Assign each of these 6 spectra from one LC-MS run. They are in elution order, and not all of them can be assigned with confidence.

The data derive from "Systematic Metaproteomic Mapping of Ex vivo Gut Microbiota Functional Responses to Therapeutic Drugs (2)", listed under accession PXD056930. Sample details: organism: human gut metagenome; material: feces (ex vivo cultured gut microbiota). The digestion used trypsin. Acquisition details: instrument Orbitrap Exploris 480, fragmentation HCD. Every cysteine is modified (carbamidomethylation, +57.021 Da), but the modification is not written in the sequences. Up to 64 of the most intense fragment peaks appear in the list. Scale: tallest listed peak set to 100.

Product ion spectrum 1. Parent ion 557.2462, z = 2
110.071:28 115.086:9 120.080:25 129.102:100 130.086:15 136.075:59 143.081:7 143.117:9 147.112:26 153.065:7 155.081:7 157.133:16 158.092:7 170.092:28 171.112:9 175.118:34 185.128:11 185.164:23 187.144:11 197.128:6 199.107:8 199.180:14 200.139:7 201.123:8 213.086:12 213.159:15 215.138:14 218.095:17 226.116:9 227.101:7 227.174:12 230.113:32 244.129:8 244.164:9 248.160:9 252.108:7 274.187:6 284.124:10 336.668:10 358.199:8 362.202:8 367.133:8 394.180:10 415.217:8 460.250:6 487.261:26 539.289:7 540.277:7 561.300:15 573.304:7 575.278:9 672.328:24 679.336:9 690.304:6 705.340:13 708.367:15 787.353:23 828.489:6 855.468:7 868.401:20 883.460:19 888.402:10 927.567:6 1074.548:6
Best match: NMYDEVNTK, fairly high
Mods: none
Share of listed intensity explained: 28%
Bond coverage: 5 of 8
Interpreted peaks: 129.102 y1-H2O, 130.086 y1-NH3, 136.075 Imm-Y, 147.112 y1, 218.095 a2, 248.160 y2, 362.202 y3, 705.340 y6, 868.401 y7

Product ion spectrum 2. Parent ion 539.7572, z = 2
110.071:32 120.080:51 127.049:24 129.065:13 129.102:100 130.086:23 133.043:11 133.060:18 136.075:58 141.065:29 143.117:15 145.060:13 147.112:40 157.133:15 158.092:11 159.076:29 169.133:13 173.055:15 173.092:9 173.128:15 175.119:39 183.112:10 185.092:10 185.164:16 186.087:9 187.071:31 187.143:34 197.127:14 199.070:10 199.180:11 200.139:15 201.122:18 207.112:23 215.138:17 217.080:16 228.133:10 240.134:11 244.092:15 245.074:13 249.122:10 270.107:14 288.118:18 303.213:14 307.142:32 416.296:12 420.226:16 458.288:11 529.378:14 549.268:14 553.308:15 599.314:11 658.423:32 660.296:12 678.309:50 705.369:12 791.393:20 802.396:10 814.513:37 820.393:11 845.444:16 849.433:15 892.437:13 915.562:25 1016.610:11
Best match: none found

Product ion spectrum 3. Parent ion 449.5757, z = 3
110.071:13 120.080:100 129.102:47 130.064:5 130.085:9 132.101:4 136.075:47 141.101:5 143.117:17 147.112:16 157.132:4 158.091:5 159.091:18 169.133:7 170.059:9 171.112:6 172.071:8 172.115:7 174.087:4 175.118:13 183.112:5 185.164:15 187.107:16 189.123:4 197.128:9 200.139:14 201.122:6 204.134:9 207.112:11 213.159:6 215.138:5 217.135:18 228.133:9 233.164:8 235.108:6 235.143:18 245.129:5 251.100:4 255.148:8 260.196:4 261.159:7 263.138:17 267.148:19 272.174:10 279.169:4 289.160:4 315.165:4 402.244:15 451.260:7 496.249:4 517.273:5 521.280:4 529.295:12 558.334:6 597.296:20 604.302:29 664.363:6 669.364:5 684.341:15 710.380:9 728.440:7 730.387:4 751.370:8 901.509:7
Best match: MLNSPFKPVEGK, medium
Interpreted peaks: 120.080 Imm-F, 129.102 y1-H2O, 130.085 y1-NH3, 147.112 y1, 187.107 y2-NH3, 204.134 y2, 217.135 a2, 245.129 b2, 315.165 y3-H2O, 451.260 y8^2, 529.295 y5, 901.509 y8

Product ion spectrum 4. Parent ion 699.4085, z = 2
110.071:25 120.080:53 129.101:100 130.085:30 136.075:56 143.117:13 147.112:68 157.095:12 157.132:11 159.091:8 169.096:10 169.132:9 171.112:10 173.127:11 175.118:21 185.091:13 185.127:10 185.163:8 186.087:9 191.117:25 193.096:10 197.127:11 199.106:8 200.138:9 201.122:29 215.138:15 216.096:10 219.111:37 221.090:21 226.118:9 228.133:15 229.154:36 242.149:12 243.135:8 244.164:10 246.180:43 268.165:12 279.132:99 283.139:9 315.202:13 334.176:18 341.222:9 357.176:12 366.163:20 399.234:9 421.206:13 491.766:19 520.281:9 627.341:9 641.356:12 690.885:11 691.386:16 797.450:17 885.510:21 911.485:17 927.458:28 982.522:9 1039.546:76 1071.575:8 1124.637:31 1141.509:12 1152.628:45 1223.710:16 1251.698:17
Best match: REELIGVNAGIVK, high
Mods: none
Share of listed intensity explained: 43%
Bond coverage: 7 of 12
Interpreted peaks: 129.101 y1-H2O, 130.085 y1-NH3, 147.112 y1, 229.154 y2-NH3, 242.149 int. AGI, 246.180 y2, 491.766 b9^2, 520.281 b10^2, 641.356 b5, 690.885 precursor-NH3^2, 691.386 precursor-NH3^2 isotope, 797.450 b7, 911.485 b8, 982.522 b9, 1039.546 b10, 1124.637 a11, 1152.628 b11, 1223.710 a12, 1251.698 b12

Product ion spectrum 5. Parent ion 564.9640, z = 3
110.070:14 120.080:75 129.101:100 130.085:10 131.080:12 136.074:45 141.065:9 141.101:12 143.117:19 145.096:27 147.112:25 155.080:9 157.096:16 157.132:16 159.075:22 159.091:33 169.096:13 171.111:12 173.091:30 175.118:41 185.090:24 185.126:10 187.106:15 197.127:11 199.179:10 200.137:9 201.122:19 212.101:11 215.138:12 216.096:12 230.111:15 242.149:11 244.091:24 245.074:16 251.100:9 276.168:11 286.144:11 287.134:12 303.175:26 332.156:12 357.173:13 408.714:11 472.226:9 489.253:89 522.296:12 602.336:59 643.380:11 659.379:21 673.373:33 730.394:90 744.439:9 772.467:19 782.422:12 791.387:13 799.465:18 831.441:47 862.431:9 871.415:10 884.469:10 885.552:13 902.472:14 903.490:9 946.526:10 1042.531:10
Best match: FKD[+14.0157]EVGTATGALWQR, low; FKDE[+14.0157]VGTATGALWQR, very low
Positional isomers that this scan does not fully resolve.
Interpreted peaks for the first candidate: 120.080 Imm-F, 129.101 int. VG-CO, 131.080 int. GT-CO, 141.065 int. GT-H2O, 145.096 int. TA-CO, 155.080 int. TA-H2O, 157.096 int. VG, 157.132 int. AL-CO, 159.075 int. GT, 159.091 Imm-W, 173.091 int. TA, 175.118 y1, 185.126 int. AL, 212.101 int. GTA-H2O, 230.111 int. GTA, 242.149 int. GAL, 276.168 b2, 303.175 y2, 472.226 y3-NH3, 489.253 y3, 602.336 y4, 673.373 y5, 730.394 y6, 791.387 b7, 831.441 y7, 862.431 b8, 884.469 y8-H2O, 902.472 y8, 1042.531 y10-H2O

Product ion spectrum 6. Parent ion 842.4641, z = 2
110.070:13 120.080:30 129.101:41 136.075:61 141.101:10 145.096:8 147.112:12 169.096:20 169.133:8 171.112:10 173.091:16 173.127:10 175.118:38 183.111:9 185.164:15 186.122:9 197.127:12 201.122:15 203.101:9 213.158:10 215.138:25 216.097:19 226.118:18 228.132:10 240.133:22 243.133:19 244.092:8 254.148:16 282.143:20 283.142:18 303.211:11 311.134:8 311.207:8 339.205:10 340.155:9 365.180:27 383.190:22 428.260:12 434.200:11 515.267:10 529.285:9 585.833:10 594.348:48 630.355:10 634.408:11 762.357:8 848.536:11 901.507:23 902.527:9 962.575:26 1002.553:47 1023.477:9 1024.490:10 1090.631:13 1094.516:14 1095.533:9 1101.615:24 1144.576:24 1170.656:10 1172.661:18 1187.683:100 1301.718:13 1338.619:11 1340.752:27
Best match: Q[-17.0265]AVTNPQNTLFAIKR, medium
Interpreted peaks: 120.080 Imm-F, 175.118 y1, 254.148 a3, 282.143 b3, 303.211 y2, 365.180 b4-H2O, 383.190 b4, 585.833 y10-NH3^2, 594.348 y10^2, 634.408 y5, 848.536 y7, 962.575 y8, 1090.631 y9, 1170.656 y10-NH3, 1187.683 y10, 1301.718 y11